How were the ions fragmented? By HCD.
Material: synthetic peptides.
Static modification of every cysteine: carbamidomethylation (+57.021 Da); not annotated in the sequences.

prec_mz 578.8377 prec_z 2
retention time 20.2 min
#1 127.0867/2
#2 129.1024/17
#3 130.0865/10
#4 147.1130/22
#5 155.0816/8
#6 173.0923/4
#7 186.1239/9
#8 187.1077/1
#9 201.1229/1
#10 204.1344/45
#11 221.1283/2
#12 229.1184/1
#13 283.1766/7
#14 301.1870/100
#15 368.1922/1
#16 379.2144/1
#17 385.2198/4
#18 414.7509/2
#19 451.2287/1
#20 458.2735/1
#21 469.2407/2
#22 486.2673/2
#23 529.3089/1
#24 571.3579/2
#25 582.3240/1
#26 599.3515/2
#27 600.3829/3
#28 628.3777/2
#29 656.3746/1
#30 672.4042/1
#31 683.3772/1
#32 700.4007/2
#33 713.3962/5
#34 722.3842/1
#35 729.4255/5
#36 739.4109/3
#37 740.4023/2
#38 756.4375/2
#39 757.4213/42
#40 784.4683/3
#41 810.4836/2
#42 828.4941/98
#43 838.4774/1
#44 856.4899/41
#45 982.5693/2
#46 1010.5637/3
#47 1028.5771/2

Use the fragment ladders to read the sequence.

Given a precursor m/z of 578.8377 and a charge of 2+, the neutral mass equals 1155.661 Da.

Starting from water plus a proton (19.018), the y series reads from the C-terminus:
y1 147.1130: +128.0952 = K
y2 204.1344: +57.0214 = G
y3 301.1870: +97.0526 = P
From the final y ion to the whole peptide (MH+): 855.48 = a stretch of undetermined residues

Series: b; read from: N-terminus; start: a proton (1.007):
b2 229.1184: +228.1111 = a gap that may be D + L/I, or E + V, or M + P (this step gives no order)
b3 385.2198: +156.1014 = R
b4 486.2673: +101.0475 = T
b5 599.3515: +113.0842 = L/I
b6 700.4007: +101.0492 = T
b7 757.4213: +57.0206 = G
b8 856.4899: +99.0686 = V
b10 1010.5637: +154.0738 = a gap that may be G + P (this step gives no order)
Beyond the last b ion, up to the whole peptide (MH+, less water): 128.09 = K

These singly charged ions give only part of the sequence: <gap 228.1111>RTLTGVPGK. Read L as L or I.

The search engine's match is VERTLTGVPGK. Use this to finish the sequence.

228.1111: VE, 228.111 by calculation
The peptide's calculated mass is 1155.661 Da.

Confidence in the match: 99%
Annotated peaks:
127.0867  PG-CO internal
129.1024  y1-H2O
130.0865  y1-NH3
147.1130  y1
155.0816  PG internal
186.1239  y2-H2O
187.1077  y2-NH3
201.1229  a2
204.1344  y2
229.1184  b2
283.1766  y3-H2O
301.1870  y3
368.1922  b3-NH3
379.2144  b7^2
385.2198  b3
458.2735  a4
469.2407  b4-NH3
486.2673  b4
529.3089  y10^2
571.3579  a5
582.3240  b5-NH3
599.3515  b5
672.4042  a6
683.3772  b6-NH3
700.4007  b6
729.4255  a7
739.4109  b7-H2O
757.4213  b7
828.4941  a8
838.4774  b8-H2O
856.4899  b8
982.5693  a10
1010.5637  b10